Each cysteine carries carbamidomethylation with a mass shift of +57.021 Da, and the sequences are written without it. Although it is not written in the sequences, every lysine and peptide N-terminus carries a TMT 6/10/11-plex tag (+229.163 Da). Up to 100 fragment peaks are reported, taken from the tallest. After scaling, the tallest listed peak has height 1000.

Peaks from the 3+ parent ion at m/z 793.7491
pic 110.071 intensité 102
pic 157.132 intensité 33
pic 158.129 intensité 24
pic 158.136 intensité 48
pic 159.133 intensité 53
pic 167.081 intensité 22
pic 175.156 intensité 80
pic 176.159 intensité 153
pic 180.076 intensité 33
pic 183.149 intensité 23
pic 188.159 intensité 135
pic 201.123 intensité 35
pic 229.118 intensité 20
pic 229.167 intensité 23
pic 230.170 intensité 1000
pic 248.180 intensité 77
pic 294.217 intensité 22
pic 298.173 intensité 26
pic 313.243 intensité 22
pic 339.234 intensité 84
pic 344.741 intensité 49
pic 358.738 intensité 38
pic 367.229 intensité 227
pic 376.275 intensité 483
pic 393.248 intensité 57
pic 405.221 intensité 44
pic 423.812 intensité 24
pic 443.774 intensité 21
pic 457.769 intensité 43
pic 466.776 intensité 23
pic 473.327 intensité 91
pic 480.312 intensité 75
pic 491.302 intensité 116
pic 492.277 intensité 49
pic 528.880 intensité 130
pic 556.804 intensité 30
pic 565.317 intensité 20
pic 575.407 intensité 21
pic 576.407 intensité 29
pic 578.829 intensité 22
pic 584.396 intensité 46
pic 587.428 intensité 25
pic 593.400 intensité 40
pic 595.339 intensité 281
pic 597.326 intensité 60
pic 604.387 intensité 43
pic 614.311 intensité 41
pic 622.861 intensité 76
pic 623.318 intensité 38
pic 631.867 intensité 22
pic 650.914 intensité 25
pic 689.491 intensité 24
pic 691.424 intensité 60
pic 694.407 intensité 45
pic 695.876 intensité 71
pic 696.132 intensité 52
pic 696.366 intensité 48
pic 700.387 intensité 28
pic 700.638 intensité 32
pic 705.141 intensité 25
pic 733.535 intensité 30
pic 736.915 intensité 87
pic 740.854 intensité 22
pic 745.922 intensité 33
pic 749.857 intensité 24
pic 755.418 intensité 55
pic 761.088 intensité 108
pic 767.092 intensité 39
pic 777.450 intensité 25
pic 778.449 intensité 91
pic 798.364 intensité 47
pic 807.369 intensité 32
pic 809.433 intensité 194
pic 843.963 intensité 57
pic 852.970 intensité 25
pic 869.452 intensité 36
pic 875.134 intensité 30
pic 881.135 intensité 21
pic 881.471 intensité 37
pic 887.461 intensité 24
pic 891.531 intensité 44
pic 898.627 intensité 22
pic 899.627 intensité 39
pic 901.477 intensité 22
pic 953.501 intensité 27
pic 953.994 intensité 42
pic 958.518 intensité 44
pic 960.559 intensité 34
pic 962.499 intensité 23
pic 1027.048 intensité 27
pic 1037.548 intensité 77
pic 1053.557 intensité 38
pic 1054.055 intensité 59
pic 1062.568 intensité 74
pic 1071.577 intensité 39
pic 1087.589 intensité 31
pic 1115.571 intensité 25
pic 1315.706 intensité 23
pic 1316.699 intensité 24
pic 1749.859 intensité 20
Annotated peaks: y1 at 376.275 | y2 at 491.302 | y3 at 604.387 | y4 at 691.424 | y5 at 778.449 | y6 at 891.531 | b1 at 367.229 | b2 at 480.312 | b3 at 595.339 | b3++ at 298.173 | b4 at 694.407 | b5 at 809.433 | b5++ at 405.221 | b7 at 1037.548 | b8++ at 597.326 | y7-H3PO4 at 960.559 | y9-H3PO4++ at 622.861 | y11-H3PO4++ at 736.915 | y13-H3PO4++ at 843.963 | y14-H3PO4++ at 901.477 | b15-H3PO4++ at 953.501 | a1 at 339.234 | p-H3PO4+++ at 761.088 | Imm-H at 110.071 | intact tag at 230.170
Best candidate: HLDVDLDRQS(ph)LSSIDK 99%
Chemical formula: C93[13C]8H170N25[15N]2O36P
Precursor mass error: +0.3 ppm
Stretches of unproven order: L6-D7, Q9-S10

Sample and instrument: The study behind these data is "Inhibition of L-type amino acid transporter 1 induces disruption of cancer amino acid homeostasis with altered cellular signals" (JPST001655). Origin (species): Homo sapiens. Recorded for this sample: material: biliary tract cancer cells; strain: KKU-213; time: 30 min; extract: Fe(III)-IMAC phosphopeptide enrichment. Proteolysis: trypsin. Mass spectrometer: Q Exactive.